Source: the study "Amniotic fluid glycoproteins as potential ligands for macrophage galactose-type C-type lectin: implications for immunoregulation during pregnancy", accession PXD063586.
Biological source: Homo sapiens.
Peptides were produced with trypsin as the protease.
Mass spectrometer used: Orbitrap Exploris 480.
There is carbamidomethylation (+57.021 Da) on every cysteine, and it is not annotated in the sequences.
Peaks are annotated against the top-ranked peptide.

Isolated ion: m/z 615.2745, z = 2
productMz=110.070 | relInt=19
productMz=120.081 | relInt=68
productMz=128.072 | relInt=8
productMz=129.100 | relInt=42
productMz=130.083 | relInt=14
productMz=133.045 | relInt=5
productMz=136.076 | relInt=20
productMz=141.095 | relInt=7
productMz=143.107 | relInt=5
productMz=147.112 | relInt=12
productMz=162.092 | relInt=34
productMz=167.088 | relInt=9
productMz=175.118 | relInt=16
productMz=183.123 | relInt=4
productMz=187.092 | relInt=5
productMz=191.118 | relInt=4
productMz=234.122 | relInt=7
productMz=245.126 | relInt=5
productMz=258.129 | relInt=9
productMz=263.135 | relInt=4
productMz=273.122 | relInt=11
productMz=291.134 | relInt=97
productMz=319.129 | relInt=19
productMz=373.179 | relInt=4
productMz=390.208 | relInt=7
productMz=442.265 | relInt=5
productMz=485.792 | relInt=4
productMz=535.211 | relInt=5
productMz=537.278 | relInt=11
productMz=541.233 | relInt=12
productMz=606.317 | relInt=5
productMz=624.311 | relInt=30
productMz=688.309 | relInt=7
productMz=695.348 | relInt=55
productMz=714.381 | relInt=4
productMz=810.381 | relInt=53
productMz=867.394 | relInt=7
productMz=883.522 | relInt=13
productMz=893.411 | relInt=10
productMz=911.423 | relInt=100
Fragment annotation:
| m/z | ion |
|---|---|
| 911.423 | y8 |
| 291.134 | a2 |
| 120.081 | Imm-F |
| 695.348 | y6 |
| 810.381 | y7 |
| 624.311 | y5 |
| 136.076 | Imm-Y |
| 319.129 | b2 |
| 175.118 | y1 |
| 537.278 | y4 |
| 893.411 | y8-H2O |
| 128.072 | a1 |
| 390.208 | y3 |
| 373.179 | y3-NH3 |
Peptide candidates:
* [Delta:H(2)C(2)]-EYTDASFTNR (0.85)
PTMs: an acetaldehyde adduct on the N-terminus
Calculated mass: 1228.5360 Da
Protein match: Ceruloplasmin (CP, P00450)
Residues: 427-436
Species: Homo sapiens